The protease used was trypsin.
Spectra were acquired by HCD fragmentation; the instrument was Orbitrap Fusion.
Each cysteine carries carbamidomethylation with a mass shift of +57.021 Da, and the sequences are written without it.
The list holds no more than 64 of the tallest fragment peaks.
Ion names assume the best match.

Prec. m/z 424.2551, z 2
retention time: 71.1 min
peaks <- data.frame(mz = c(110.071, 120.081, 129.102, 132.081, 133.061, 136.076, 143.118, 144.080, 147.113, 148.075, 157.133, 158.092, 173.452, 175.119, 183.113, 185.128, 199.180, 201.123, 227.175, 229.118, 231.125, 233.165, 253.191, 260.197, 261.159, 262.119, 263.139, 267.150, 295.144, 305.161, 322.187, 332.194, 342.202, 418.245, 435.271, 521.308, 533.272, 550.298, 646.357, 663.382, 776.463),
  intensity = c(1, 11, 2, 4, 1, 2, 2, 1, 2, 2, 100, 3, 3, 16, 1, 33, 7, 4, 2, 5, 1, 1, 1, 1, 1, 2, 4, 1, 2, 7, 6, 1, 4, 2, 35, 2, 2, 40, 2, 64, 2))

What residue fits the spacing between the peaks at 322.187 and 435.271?
The distance between the peaks is 113.084, which fits the residue mass of leucine or isoleucine (L/I), 113.084.

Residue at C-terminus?
The residue is arginine (R).

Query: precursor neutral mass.
A neutral mass of 846.496 Da follows from (m/z − 1.00728) × 2.

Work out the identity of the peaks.
175.119 -> y_1, 322.187 -> y_2, 435.271 -> y_3, 550.298 -> y_4, 663.382 -> y_5, 332.194 -> y_5²⁺, 776.463 -> y_6, 185.128 -> b_2, 158.092 -> y_1-NH3, 305.161 -> y_2-NH3, 418.245 -> y_3-NH3, 533.272 -> y_4-NH3, 646.357 -> y_5-NH3, 157.133 -> a_2, 199.180 -> internal LL-CO, 201.123 -> internal LD-CO, 227.175 -> internal LL, 229.118 -> internal LD, 233.165 -> internal LF-CO, 261.159 -> internal LF, 342.202 -> internal LLD, 120.081 -> imm(F)

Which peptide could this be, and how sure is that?
ALLDLFR, probability 99%

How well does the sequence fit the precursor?
The calculated m/z equals 424.2554; accordingly, the error equals -0.8 ppm.